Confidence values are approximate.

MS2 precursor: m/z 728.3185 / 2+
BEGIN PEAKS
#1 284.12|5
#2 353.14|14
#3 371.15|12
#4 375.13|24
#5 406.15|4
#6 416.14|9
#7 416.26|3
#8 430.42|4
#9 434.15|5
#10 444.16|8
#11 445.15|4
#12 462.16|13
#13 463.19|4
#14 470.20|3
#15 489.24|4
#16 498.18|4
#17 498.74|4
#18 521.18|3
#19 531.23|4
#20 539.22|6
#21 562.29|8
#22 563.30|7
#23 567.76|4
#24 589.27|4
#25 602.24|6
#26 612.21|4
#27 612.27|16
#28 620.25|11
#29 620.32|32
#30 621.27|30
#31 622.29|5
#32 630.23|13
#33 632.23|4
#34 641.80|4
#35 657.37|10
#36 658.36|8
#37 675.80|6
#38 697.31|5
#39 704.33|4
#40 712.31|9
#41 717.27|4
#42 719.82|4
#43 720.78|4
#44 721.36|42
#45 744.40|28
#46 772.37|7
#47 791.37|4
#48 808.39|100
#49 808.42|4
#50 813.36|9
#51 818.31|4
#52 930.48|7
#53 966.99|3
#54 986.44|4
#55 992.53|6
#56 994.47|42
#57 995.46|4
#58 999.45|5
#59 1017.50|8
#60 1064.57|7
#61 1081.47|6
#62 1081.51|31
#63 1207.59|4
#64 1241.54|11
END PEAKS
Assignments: 808.39 (y(7)), 994.47 (y(8)), 721.36 (y(6)), 620.32 (y(5)), 1081.51 (y(9)), 621.27 (y(10)²⁺), 744.40 (y(7)-CH4SO), 375.13 (b(3)), 612.27 (y(10)-H2O²⁺), 462.16 (b(4)), 630.23 (b(5)-H2O), 1241.54 (y(10)), 416.14 (int. C(+57.02)SW-H2O), 444.16 (b(4)-H2O), 1017.50 (y(9)-CH4SO), 563.30 (y(4)), 930.48 (y(8)-CH4SO), 434.15 (int. C(+57.02)SW), 589.27 (y(10)-CH4SO²⁺), 791.37 (y(7)-NH3), 818.31 (b(7)-H2O), 704.33 (y(6)-NH3), 416.26 (y(3))
Peptide call: DVC(+57.02)SWSTGM(+15.99)QLR
How sure: 99%
Calculated monoisotopic mass: 1454.6282 Da
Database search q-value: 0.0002
From protein: Unconventional myosin-Vb (MYO5B, Q9ULV0)
Observed mass: 1454.622 Da
Stretches of unproven order: D1-V2, Q10-R12

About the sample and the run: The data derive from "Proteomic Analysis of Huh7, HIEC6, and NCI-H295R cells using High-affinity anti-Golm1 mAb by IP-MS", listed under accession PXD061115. Biological source: Homo sapiens. Conditions of this sample: strain: NCI-H295R; treatment: control IgG pull-down; extract: immunoprecipitation. Enzyme: trypsin. Data were collected on Bruker Daltonics timsTOF series.